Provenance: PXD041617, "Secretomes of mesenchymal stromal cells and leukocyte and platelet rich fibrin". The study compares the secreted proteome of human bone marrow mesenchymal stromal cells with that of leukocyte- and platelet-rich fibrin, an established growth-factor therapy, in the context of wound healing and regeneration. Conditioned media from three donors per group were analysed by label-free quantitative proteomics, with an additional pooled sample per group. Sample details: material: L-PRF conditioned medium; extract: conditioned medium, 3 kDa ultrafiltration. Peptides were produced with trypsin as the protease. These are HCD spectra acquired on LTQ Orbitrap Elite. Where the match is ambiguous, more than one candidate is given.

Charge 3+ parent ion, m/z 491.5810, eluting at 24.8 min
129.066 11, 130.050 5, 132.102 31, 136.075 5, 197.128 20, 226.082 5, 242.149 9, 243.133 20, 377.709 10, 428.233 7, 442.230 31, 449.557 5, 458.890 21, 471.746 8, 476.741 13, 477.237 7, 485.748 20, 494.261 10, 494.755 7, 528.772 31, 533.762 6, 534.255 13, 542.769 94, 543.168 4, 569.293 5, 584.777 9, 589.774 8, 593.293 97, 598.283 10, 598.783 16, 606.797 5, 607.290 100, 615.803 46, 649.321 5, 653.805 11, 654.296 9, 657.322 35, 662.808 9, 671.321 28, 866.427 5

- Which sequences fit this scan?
  - RC(cam)IRPAESNEQI [very strong]

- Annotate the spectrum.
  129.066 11 [?], 130.050 5 [?], 132.102 31 [y1], 136.075 5 [?], 197.128 20 [?], 226.082 5 [?], 242.149 9 [y2-H2O], 243.133 20 [y2-NH3], 377.709 10 [b6^2], 428.233 7 [?], 442.230 31 [b7^2], 449.557 5 [?], 458.890 21 [?], 471.746 8 [?], 476.741 13 [b8-H2O^2], 477.237 7 [b8-NH3^2], 485.748 20 [b8^2], 494.261 10 [?], 494.755 7 [?], 528.772 31 [?], 533.762 6 [b9-H2O^2], 534.255 13 [b9-NH3^2], 542.769 94 [b9^2], 543.168 4 [?], 569.293 5 [b4-NH3], 584.777 9 [?], 589.774 8 [?], 593.293 97 [?], 598.283 10 [b10-H2O^2], 598.783 16 [b10-NH3^2], 606.797 5 [?], 607.290 100 [b10^2], 615.803 46 [?], 649.321 5 [?], 653.805 11 [?], 654.296 9 [?], 657.322 35 [?], 662.808 9 [b11-NH3^2], 671.321 28 [b11^2], 866.427 5 [b7-NH3]

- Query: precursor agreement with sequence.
  Error +0.7 ppm vs. calculated m/z 491.5807.

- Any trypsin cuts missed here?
  1 missed, following R1.